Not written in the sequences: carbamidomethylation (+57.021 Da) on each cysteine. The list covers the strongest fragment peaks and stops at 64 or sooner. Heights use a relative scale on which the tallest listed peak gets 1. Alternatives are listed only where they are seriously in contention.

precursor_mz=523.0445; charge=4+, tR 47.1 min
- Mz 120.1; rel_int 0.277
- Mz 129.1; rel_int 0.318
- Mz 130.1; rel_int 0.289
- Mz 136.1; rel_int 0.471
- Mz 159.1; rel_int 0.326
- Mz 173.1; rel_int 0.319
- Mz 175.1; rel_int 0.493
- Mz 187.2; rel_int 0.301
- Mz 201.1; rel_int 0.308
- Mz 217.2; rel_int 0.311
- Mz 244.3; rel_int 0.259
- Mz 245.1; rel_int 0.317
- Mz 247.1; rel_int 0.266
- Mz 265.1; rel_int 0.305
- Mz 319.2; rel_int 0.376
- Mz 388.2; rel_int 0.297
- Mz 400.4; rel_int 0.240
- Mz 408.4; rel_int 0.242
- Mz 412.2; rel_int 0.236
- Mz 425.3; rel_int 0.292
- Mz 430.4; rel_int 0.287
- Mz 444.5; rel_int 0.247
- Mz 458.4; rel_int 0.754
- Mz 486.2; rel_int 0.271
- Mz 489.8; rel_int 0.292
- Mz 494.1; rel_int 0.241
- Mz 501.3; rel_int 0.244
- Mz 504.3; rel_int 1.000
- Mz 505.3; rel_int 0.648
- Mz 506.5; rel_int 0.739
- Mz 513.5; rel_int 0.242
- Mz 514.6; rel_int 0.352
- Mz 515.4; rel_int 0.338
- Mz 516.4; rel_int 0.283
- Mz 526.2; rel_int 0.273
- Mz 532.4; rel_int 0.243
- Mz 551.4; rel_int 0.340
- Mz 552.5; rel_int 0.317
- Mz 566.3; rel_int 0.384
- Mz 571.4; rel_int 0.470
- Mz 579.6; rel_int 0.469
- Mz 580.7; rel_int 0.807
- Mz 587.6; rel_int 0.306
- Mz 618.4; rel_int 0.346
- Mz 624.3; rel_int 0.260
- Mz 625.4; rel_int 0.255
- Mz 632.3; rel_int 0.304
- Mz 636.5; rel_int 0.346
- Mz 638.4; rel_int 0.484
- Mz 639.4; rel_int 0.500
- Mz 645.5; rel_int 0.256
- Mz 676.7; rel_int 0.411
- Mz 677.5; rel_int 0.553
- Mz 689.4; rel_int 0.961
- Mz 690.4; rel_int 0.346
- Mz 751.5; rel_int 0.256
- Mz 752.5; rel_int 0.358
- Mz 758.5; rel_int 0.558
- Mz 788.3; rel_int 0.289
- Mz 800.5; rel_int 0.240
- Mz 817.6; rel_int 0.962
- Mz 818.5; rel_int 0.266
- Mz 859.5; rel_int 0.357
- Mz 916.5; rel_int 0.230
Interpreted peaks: 175.1 = y1+; 319.2 = y3+; 504.3 = y5+; 632.3 = y6+; 689.4 = y7+; 817.6 = y8+; 752.5 = b7+; 458.4 = b8++; 580.7 = b10++; 639.4 = b18+++; 120.1 = Imm-F; 136.1 = Imm-Y; 690.4 = y7+ 13C; 818.5 = y8+ 13C
Best candidate: KKVPTVVYPFLQGQGQGSR
Chance of being right: 0.99
Elemental formula: C95H153N27O26 | Cleavages seen: 9 of 18 | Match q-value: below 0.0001 | Species: Toxoplasma gondii | Observed mass: 2088.149 Da | Order taken from the database: K1-V7, P9-F10, G15-Q16, G17-S18

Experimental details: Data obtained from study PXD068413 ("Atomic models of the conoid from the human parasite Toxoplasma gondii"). Sample from Toxoplasma gondii. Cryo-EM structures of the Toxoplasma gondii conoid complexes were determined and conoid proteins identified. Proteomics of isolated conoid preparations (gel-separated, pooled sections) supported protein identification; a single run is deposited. Protease: trypsin. Recorded on Orbitrap Eclipse. MS2 resolution: low (0.5 m/z tolerance).